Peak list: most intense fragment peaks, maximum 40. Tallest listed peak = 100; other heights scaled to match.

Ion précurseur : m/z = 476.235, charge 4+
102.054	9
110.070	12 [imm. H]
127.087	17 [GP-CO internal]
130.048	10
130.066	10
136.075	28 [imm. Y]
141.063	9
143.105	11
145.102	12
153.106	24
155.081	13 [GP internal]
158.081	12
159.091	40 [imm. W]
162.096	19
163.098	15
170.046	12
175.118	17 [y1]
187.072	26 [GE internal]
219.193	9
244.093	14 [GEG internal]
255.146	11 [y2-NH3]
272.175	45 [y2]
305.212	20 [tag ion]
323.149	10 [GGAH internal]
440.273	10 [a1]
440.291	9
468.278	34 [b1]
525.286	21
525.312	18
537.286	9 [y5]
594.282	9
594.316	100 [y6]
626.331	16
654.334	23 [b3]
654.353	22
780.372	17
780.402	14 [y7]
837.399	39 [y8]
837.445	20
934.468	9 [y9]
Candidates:
1. [iTRAQ8plex]-YGEAGEGPGWGGAHPR	confident
PTMs: an iTRAQ 8-plex tag on the N-terminus
Theoretical neutral mass: 1900.9123 Da
Matched intensity: 63%
Cleavages seen: 9 of 15
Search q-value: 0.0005
Protein match: Valine--tRNA ligase (VARS1, A0ABI7Y7N7)
Position in protein: 24-39
Protein's organism: Felis catus
Observed mass: 1900.911 Da
Residues whose order the peaks leave open: G2-E3, A4-G7, G12-H14

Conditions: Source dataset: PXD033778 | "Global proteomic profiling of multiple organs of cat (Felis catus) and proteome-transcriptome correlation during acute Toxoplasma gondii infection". Taxonomy: Felis catus. The sample: time: 7 days post-infection. Proteins were cut into peptides with trypsin. Source instrument: TripleTOF 5600.